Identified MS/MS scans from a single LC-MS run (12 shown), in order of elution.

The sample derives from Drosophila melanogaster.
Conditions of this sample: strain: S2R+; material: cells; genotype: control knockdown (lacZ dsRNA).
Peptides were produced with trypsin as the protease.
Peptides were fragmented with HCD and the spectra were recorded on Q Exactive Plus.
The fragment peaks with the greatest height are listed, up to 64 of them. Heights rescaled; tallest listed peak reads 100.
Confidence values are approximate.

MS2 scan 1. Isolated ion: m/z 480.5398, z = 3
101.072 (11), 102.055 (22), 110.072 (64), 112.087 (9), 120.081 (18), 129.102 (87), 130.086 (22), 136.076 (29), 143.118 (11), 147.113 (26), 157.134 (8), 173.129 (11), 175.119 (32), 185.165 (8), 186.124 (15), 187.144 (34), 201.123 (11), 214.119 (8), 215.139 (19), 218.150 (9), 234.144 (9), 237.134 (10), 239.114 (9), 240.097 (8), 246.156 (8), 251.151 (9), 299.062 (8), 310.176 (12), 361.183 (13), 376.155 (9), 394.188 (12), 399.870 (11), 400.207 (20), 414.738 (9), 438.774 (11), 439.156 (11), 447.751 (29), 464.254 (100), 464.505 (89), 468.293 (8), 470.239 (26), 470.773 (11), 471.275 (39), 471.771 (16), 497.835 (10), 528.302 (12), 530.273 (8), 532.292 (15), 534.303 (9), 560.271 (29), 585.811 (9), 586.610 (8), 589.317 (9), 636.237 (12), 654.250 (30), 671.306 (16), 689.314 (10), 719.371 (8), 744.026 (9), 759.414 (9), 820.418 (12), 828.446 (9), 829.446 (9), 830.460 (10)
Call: SQHGEDPESYYK - high, 90%
Chemical formula: C62H86N16O24
Monoisotopic mass: 1438.6001 Da
Mass error: -1.7 ppm
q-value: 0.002
Residues the ladder does not order: S1-D6, S9-Y10
Peaks accounted for:
| m/z | ion |
|---|---|
| 147.113 | y(1) |
| 310.176 | y(2) |
| 560.271 | y(4) |
| 689.314 | y(5) |
| 654.250 | b(6) |
| 376.155 | b(7)^2+ |
| 129.102 | y(1)-18 |
| 130.086 | y(1)-17 |
| 671.306 | y(5)-18 |
| 636.237 | b(6)-18 |
| 439.156 | HGED internal |
| 101.072 | immonium Q |
| 102.055 | immonium E |
| 110.072 | immonium H |
| 136.076 | immonium Y |

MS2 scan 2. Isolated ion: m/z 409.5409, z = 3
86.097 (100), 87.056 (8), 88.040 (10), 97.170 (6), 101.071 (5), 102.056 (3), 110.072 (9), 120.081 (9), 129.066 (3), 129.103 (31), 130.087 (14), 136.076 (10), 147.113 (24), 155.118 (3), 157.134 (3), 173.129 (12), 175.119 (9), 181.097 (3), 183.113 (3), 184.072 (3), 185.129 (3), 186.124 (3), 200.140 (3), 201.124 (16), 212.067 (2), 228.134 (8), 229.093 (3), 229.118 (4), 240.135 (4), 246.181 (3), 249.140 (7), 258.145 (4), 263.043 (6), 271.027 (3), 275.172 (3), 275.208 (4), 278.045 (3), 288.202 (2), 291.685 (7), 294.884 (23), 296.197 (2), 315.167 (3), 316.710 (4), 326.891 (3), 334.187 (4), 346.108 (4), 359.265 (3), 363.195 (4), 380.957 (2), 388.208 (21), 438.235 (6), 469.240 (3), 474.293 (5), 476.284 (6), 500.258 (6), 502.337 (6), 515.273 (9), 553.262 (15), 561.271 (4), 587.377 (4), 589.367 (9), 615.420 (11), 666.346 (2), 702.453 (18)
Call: M(ox)GKIDIDYQK - very high, 99%
Chemical formula: C53H87N13O18S
Monoisotopic mass: 1225.6013 Da
Mass error: -0.3 ppm
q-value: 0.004
Residues the ladder does not order: M1-D5
Peaks accounted for:
| m/z | ion |
|---|---|
| 147.113 | y(1) |
| 275.172 | y(2) |
| 438.235 | y(3) |
| 553.262 | y(4) |
| 666.346 | y(5) |
| 561.271 | b(5) |
| 129.103 | y(1)-18 |
| 130.087 | y(1)-17 |
| 258.145 | y(2)-17 |
| 388.208 | p-64^3+ |
| 86.097 | immonium L/I |
| 88.040 | immonium D |
| 101.071 | immonium Q |
| 136.076 | immonium Y |

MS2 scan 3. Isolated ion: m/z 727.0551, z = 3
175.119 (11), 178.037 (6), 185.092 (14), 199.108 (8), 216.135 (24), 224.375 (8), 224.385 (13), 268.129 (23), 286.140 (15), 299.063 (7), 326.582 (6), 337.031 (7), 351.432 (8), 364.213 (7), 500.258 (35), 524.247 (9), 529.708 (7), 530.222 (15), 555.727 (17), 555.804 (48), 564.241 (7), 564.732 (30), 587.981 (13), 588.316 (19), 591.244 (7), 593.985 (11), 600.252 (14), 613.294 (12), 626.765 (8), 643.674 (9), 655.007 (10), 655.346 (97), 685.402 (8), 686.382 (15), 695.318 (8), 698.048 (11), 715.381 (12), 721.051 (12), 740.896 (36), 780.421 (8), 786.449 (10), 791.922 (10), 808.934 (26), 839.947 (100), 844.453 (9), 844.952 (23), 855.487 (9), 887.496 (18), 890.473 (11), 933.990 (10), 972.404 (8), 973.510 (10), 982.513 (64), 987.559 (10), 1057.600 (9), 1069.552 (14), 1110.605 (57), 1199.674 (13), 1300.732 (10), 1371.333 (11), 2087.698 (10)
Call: SKPSTPTPSSVPSAGAVKPNNR - high, 90%
Chemical formula: C92H155N29O32
Monoisotopic mass: 2178.1393 Da
Mass error: +1.9 ppm
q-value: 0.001
Residues the ladder does not order: P6-T7, P8-V11, P12-A14, G15-A16, V17-K18, P19-N21
Peaks accounted for:
| m/z | ion |
|---|---|
| 175.119 | y(1) |
| 500.258 | y(4) |
| 364.213 | y(6)^2+ |
| 855.487 | y(8) |
| 1110.605 | y(11) |
| 555.804 | y(11)^2+ |
| 740.896 | y(15)^2+ |
| 839.947 | y(17)^2+ |
| 890.473 | y(18)^2+ |
| 933.990 | y(19)^2+ |
| 982.513 | y(20)^2+ |
| 655.346 | y(20)^3+ |
| 698.048 | y(21)^3+ |
| 216.135 | b(2) |
| 1069.552 | b(11) |
| 973.510 | y(20)-18^2+ |
| 199.108 | b(2)-17 |
| 721.051 | p-18^3+ |
| 185.092 | PS internal |
| 268.129 | PST-18 internal |
| 286.140 | PST internal |

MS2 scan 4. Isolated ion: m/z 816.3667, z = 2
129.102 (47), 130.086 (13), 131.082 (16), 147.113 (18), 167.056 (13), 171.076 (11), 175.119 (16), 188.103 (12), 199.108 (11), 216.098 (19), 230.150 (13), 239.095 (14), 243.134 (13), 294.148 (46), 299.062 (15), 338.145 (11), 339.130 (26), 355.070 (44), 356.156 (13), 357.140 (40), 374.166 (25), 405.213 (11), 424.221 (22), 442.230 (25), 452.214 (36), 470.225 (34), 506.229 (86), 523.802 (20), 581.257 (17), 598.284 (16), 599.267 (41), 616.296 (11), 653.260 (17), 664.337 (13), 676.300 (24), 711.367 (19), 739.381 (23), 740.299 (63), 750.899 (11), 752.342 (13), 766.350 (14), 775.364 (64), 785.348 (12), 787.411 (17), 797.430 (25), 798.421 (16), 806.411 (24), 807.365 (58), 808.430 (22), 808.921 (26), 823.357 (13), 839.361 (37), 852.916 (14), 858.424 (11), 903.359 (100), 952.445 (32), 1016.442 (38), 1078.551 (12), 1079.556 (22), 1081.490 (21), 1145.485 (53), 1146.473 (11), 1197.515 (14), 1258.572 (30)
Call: QSGTLEIYSM(ox)PDM(ox)K - very high, 99%
Chemical formula: C68H110N16O26S2
Monoisotopic mass: 1630.7219 Da
Mass error: -1.8 ppm
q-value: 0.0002
Residues the ladder does not order: G3-T4, P11-D12
Peaks accounted for:
| m/z | ion |
|---|---|
| 147.113 | y(1) |
| 294.148 | y(2) |
| 506.229 | y(4) |
| 653.260 | y(5) |
| 740.299 | y(6) |
| 903.359 | y(7) |
| 1016.442 | y(8) |
| 1145.485 | y(9) |
| 1258.572 | y(10) |
| 752.342 | y(13)^2+ |
| 216.098 | b(2) |
| 374.166 | b(4) |
| 616.296 | b(6) |
| 129.102 | y(1)-18 |
| 130.086 | y(1)-17 |
| 230.150 | y(2)-64 |
| 442.230 | y(4)-64 |
| 676.300 | y(6)-64 |
| 839.361 | y(7)-64 |
| 952.445 | y(8)-64 |
| 1081.490 | y(9)-64 |
| 356.156 | b(4)-18 |
| 357.140 | b(4)-17 |
| 470.225 | b(5)-17 |
| 598.284 | b(6)-18 |
| 599.267 | b(6)-17 |
| 711.367 | b(7)-18 |
| 188.103 | a(2) |
| 807.365 | p-18^2+ |
| 243.134 | LE internal |

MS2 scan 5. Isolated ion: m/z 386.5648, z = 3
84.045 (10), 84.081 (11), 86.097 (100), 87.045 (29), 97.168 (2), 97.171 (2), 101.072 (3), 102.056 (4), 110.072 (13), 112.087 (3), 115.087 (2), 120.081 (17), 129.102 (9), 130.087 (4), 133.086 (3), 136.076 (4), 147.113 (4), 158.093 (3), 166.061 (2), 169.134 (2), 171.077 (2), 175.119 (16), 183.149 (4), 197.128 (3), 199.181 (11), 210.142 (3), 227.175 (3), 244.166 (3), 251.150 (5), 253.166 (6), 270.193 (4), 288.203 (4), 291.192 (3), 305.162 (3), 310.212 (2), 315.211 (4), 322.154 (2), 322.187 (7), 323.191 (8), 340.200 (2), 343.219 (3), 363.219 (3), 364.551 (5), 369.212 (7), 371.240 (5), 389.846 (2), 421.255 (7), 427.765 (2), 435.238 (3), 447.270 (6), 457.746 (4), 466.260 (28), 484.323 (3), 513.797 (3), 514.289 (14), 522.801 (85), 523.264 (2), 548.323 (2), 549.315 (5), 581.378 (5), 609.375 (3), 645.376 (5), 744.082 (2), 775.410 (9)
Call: ILRPEQVFR - very high, 99%
Chemical formula: C53H88N16O13
Monoisotopic mass: 1156.6717 Da
Mass error: +0.8 ppm
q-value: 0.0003
Residues the ladder does not order: P4-E5
Peaks accounted for:
| m/z | ion |
|---|---|
| 175.119 | y(1) |
| 322.187 | y(2) |
| 421.255 | y(3) |
| 549.315 | y(4) |
| 775.410 | y(6) |
| 466.260 | y(7)^2+ |
| 522.801 | y(8)^2+ |
| 227.175 | b(2) |
| 609.375 | b(5) |
| 158.093 | y(1)-17 |
| 305.162 | y(2)-17 |
| 457.746 | y(7)-17^2+ |
| 513.797 | y(8)-18^2+ |
| 514.289 | y(8)-17^2+ |
| 199.181 | a(2) |
| 581.378 | a(5) |
| 270.193 | LR internal |
| 84.045 | immonium E-18 |
| 86.097 | immonium L/I |
| 101.072 | immonium Q |
| 102.056 | immonium E |
| 112.087 | immonium R-17 |
| 120.081 | immonium F |

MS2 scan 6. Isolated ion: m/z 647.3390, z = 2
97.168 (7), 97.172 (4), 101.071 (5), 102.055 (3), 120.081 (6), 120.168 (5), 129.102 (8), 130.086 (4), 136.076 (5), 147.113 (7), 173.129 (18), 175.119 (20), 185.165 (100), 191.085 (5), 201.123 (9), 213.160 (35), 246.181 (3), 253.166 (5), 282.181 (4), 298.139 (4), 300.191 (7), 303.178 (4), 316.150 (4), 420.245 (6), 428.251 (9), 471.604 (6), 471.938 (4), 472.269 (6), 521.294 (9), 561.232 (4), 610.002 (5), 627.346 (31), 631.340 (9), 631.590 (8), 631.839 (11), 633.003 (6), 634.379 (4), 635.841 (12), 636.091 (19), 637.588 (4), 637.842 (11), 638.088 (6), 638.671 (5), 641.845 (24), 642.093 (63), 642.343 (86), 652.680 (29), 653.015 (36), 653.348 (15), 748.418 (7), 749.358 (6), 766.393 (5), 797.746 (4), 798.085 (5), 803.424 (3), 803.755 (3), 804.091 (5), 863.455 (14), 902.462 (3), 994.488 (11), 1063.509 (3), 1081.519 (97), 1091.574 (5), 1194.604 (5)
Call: VISMDNITSSVK - very high, 99%
Chemical formula: C54H96N14O20S
Monoisotopic mass: 1292.6646 Da
Mass error: -0.9 ppm
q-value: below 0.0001
Residues the ladder does not order: none
Peaks accounted for:
| m/z | ion |
|---|---|
| 147.113 | y(1) |
| 246.181 | y(2) |
| 420.245 | y(4) |
| 521.294 | y(5) |
| 634.379 | y(6) |
| 748.418 | y(7) |
| 863.455 | y(8) |
| 994.488 | y(9) |
| 1081.519 | y(10) |
| 1194.604 | y(11) |
| 213.160 | b(2) |
| 300.191 | b(3) |
| 129.102 | y(1)-18 |
| 130.086 | y(1)-17 |
| 1063.509 | y(10)-18 |
| 282.181 | b(3)-18 |
| 185.165 | a(2) |

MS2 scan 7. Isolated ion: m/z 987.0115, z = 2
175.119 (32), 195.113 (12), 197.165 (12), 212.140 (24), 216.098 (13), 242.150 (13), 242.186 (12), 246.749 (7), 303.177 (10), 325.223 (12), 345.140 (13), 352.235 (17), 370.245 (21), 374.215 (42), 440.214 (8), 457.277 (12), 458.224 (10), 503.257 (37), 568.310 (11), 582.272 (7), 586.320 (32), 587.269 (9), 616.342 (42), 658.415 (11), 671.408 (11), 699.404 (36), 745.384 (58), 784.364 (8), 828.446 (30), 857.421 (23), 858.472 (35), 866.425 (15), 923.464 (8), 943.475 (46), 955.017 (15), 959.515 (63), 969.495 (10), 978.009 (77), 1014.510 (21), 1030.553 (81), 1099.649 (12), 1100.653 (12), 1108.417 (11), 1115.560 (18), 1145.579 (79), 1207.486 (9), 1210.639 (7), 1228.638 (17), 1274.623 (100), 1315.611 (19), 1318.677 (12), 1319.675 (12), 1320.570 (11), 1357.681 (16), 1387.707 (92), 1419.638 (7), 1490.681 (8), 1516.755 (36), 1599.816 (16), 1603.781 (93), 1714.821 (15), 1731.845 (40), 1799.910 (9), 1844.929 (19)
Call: KIQSELEDATIELEAQR - very high, 99%
Chemical formula: C83H141N23O32
Monoisotopic mass: 1972.0113 Da
Mass error: -1.4 ppm
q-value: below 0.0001
Residues the ladder does not order: none
Peaks accounted for:
| m/z | ion |
|---|---|
| 175.119 | y(1) |
| 303.177 | y(2) |
| 374.215 | y(3) |
| 503.257 | y(4) |
| 616.342 | y(5) |
| 745.384 | y(6) |
| 858.472 | y(7) |
| 959.515 | y(8) |
| 1030.553 | y(9) |
| 1145.579 | y(10) |
| 1274.623 | y(11) |
| 1387.707 | y(12) |
| 1516.755 | y(13) |
| 1603.781 | y(14) |
| 1731.845 | y(15) |
| 866.425 | y(15)^2+ |
| 1844.929 | y(16) |
| 242.186 | b(2) |
| 370.245 | b(3) |
| 457.277 | b(4) |
| 586.320 | b(5) |
| 699.404 | b(6) |
| 828.446 | b(7) |
| 943.475 | b(8) |
| 1014.510 | b(9) |
| 1115.560 | b(10) |
| 1228.638 | b(11) |
| 1357.681 | b(12) |
| 1599.816 | b(14) |
| 1714.821 | y(15)-17 |
| 857.421 | y(15)-18^2+ |
| 352.235 | b(3)-18 |
| 568.310 | b(5)-18 |
| 1210.639 | b(11)-18 |
| 671.408 | a(6) |
| 978.009 | p-18^2+ |
| 216.098 | QS internal |
| 242.150 | IQ internal |
| 345.140 | QSE internal |
| 458.224 | IQSE internal |

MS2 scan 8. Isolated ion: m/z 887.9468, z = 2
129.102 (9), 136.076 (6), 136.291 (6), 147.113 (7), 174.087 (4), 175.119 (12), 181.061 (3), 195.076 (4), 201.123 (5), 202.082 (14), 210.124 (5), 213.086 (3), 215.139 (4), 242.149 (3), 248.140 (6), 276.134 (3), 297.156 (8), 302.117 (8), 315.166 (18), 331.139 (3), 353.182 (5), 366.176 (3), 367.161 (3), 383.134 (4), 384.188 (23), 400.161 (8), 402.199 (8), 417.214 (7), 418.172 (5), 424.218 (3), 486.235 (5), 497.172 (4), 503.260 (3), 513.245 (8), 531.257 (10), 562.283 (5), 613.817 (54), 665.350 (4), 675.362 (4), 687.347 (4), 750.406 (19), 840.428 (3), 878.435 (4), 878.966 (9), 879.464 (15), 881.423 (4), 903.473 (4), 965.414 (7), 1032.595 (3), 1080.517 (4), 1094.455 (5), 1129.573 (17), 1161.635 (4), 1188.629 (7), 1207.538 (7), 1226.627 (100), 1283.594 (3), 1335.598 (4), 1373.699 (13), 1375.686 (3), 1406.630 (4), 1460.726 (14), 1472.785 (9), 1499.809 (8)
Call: NSLSFPPEVEISEQAK - very high, 99%
Chemical formula: C78H123N19O28
Monoisotopic mass: 1773.8785 Da
Mass error: +0.3 ppm
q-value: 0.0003
Residues the ladder does not order: N1-S2, P7-E8, V9-E10, S12-A15
Peaks accounted for:
| m/z | ion |
|---|---|
| 147.113 | y(1) |
| 562.283 | y(5) |
| 675.362 | y(6) |
| 903.473 | y(8) |
| 1129.573 | y(10) |
| 1226.627 | y(11) |
| 613.817 | y(11)^2+ |
| 1373.699 | y(12) |
| 687.347 | y(12)^2+ |
| 1460.726 | y(13) |
| 202.082 | b(2) |
| 315.166 | b(3) |
| 402.199 | b(4) |
| 129.102 | y(1)-18 |
| 201.123 | y(2)-17 |
| 297.156 | b(3)-18 |
| 384.188 | b(4)-18 |
| 531.257 | b(5)-18 |
| 174.087 | a(2) |
| 665.350 | PPEVEI internal |

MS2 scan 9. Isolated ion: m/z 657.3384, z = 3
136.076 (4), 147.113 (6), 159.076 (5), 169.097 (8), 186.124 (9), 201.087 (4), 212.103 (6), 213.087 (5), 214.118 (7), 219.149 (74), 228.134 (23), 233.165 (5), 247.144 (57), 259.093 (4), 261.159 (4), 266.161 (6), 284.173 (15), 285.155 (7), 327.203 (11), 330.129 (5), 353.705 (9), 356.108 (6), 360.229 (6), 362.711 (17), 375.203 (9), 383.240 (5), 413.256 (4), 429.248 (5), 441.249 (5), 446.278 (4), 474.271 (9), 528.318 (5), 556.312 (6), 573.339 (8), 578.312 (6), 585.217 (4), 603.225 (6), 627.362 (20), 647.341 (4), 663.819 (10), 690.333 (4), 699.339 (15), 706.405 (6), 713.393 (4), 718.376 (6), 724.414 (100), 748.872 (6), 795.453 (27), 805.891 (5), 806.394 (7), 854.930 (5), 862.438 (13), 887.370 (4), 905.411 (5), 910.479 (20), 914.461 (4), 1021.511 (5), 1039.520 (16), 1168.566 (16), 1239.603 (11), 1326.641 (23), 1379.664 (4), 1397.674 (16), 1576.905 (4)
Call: VFLNVASAEEDAPPFVHK - very high, 99%
Chemical formula: C91H136N22O27
Monoisotopic mass: 1968.9945 Da
Mass error: -0.6 ppm
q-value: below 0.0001
Residues the ladder does not order: V1-F2, P14-F15
Peaks accounted for:
| m/z | ion |
|---|---|
| 147.113 | y(1) |
| 284.173 | y(2) |
| 383.240 | y(3) |
| 627.362 | y(5) |
| 724.414 | y(6) |
| 362.711 | y(6)^2+ |
| 795.453 | y(7) |
| 910.479 | y(8) |
| 1039.520 | y(9) |
| 1168.566 | y(10) |
| 1239.603 | y(11) |
| 1326.641 | y(12) |
| 663.819 | y(12)^2+ |
| 1397.674 | y(13) |
| 699.339 | y(13)^2+ |
| 748.872 | y(14)^2+ |
| 805.891 | y(15)^2+ |
| 862.438 | y(16)^2+ |
| 247.144 | b(2) |
| 360.229 | b(3) |
| 474.271 | b(4) |
| 573.339 | b(5) |
| 266.161 | y(2)-18 |
| 1021.511 | y(9)-18 |
| 1379.664 | y(13)-18 |
| 690.333 | y(13)-18^2+ |
| 556.312 | b(5)-17 |
| 713.393 | b(7)-18 |
| 914.461 | b(9)-17 |
| 219.149 | a(2) |
| 446.278 | a(4) |
| 159.076 | AS internal |
| 169.097 | AP internal |
| 186.124 | NV-28 internal |
| 201.087 | AE internal |
| 214.118 | NV internal |
| 228.134 | LN internal |
| 233.165 | FL-28 internal |
| 259.093 | EE internal |
| 261.159 | FL internal |
| 285.155 | NVA internal |
| 327.203 | LNV internal |
| 330.129 | AEE internal |
| 375.203 | FLN internal |
| 441.249 | PPFV internal |
| 578.312 | PPFVH internal |
| 806.394 | y(15)^2+ iso1 |

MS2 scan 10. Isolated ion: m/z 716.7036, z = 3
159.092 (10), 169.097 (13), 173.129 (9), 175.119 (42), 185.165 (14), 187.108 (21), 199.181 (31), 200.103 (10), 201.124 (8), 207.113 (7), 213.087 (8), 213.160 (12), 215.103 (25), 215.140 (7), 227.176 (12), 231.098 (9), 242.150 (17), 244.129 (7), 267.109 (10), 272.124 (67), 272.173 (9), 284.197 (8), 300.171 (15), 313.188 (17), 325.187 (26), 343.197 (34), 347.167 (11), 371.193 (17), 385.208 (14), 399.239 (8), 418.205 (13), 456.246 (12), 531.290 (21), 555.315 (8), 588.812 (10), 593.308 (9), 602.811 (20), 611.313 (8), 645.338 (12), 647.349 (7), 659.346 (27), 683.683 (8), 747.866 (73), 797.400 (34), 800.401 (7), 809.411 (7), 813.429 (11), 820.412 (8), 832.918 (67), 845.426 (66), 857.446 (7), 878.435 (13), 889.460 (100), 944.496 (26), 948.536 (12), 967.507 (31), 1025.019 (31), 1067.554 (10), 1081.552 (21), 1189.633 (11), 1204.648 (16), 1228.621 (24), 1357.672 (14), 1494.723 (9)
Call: VDGVLAVHEFHVWQLAGDR - very high, 99%
Chemical formula: C98H146N28O27
Monoisotopic mass: 2147.0912 Da
Mass error: -1.0 ppm
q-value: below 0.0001
Residues the ladder does not order: G17-D18
Peaks accounted for:
| m/z | ion |
|---|---|
| 175.119 | y(1) |
| 347.167 | y(3) |
| 418.205 | y(4) |
| 531.290 | y(5) |
| 659.346 | y(6) |
| 845.426 | y(7) |
| 944.496 | y(8) |
| 1081.552 | y(9) |
| 1228.621 | y(10) |
| 1357.672 | y(11) |
| 1494.723 | y(12) |
| 747.866 | y(12)^2+ |
| 797.400 | y(13)^2+ |
| 832.918 | y(14)^2+ |
| 889.460 | y(15)^2+ |
| 967.507 | y(17)^2+ |
| 645.338 | y(17)^3+ |
| 1025.019 | y(18)^2+ |
| 683.683 | y(18)^3+ |
| 215.103 | b(2) |
| 272.124 | b(3) |
| 371.193 | b(4) |
| 555.315 | b(6) |
| 1067.554 | b(10) |
| 602.811 | b(11)^2+ |
| 809.411 | b(14)^2+ |
| 800.401 | b(14)-18^2+ |
| 857.446 | b(15)-17^2+ |
| 187.108 | a(2) |
| 244.129 | a(3) |
| 343.197 | a(4) |
| 185.165 | VL-28 internal |
| 213.160 | VL internal |
| 242.150 | QL internal |
| 267.109 | HE internal |
| 284.197 | VLA internal |
| 313.188 | QLA internal |
| 385.208 | DGVL internal |
| 159.092 | immonium W |

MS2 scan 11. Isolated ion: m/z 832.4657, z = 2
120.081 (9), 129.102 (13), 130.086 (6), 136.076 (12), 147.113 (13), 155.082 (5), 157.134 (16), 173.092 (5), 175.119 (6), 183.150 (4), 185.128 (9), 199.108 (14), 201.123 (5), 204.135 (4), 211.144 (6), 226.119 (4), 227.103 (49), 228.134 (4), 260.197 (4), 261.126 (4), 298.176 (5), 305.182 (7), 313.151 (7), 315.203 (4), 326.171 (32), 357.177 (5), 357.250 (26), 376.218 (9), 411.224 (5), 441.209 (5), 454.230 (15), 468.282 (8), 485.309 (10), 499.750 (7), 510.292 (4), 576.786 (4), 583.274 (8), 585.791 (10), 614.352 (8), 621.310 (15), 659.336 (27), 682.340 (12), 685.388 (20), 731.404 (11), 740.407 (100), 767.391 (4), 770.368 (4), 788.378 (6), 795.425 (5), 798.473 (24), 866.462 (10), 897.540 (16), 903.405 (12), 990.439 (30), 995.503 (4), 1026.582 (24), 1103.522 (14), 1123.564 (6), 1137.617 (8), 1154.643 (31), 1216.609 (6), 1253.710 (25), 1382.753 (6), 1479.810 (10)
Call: ALPEVQEVLAEQPLK - very high, 99%
Chemical formula: C75H126N18O24
Monoisotopic mass: 1662.9192 Da
Mass error: -1.4 ppm
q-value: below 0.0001
Residues the ladder does not order: A1-L2
Peaks accounted for:
| m/z | ion |
|---|---|
| 147.113 | y(1) |
| 260.197 | y(2) |
| 357.250 | y(3) |
| 485.309 | y(4) |
| 614.352 | y(5) |
| 685.388 | y(6) |
| 798.473 | y(7) |
| 897.540 | y(8) |
| 1026.582 | y(9) |
| 1154.643 | y(10) |
| 1253.710 | y(11) |
| 1382.753 | y(12) |
| 1479.810 | y(13) |
| 740.407 | y(13)^2+ |
| 185.128 | b(2) |
| 411.224 | b(4) |
| 510.292 | b(5) |
| 767.391 | b(7) |
| 866.462 | b(8) |
| 129.102 | y(1)-18 |
| 130.086 | y(1)-17 |
| 468.282 | y(4)-17 |
| 1137.617 | y(10)-17 |
| 731.404 | y(13)-18^2+ |
| 157.134 | a(2) |
| 183.150 | LP-28 internal |
| 199.108 | PE-28 internal |
| 211.144 | LP internal |
| 226.119 | QP internal |
| 227.103 | PE internal |
| 228.134 | VQ internal |
| 326.171 | PEV internal |
| 357.177 | EVQ internal |
| 454.230 | PEVQ internal |
| 583.274 | PEVQE internal |
| 682.340 | PEVQEV internal |

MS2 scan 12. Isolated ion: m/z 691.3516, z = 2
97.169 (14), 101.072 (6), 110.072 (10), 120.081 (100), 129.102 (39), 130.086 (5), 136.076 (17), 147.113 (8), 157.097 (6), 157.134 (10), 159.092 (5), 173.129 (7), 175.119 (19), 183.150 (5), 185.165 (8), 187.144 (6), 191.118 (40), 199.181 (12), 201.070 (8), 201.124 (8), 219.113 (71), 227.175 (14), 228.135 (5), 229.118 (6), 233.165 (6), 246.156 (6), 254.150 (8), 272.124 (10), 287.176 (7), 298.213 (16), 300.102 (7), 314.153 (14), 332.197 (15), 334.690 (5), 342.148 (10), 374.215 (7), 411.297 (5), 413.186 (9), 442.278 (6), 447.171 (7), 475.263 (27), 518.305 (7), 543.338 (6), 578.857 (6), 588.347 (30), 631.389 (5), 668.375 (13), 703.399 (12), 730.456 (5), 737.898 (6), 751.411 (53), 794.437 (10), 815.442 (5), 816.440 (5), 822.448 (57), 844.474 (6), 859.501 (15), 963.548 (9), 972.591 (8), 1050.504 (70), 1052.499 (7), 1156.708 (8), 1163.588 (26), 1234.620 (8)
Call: FALC(nem)AYITQAR - very high, 99%
Chemical formula: C63H96N16O17S
Monoisotopic mass: 1380.6860 Da
Mass error: +1.9 ppm
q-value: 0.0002
Residues the ladder does not order: none
Peaks accounted for:
| m/z | ion |
|---|---|
| 175.119 | y(1) |
| 246.156 | y(2) |
| 374.215 | y(3) |
| 475.263 | y(4) |
| 588.347 | y(5) |
| 751.411 | y(6) |
| 822.448 | y(7) |
| 1050.504 | y(8) |
| 1163.588 | y(9) |
| 1234.620 | y(10) |
| 219.113 | b(2) |
| 332.197 | b(3) |
| 191.118 | a(2) |
| 300.102 | C(nem)A internal |
| 314.153 | LC(nem)-28 internal |
| 342.148 | LC(nem) internal |
| 413.186 | ALC(nem) internal |
| 101.072 | immonium Q |
| 120.081 | immonium F |
| 136.076 | immonium Y |
Likely interfering peptide: LIALIEVLSQKR, 2+, precursor 691.94. Ions: b(2) 227.175, b(3) 298.213, b(4) 411.297, y(4) 518.305, y(5) 631.389, y(6) 730.456, y(7) 859.501, y(10) 1156.708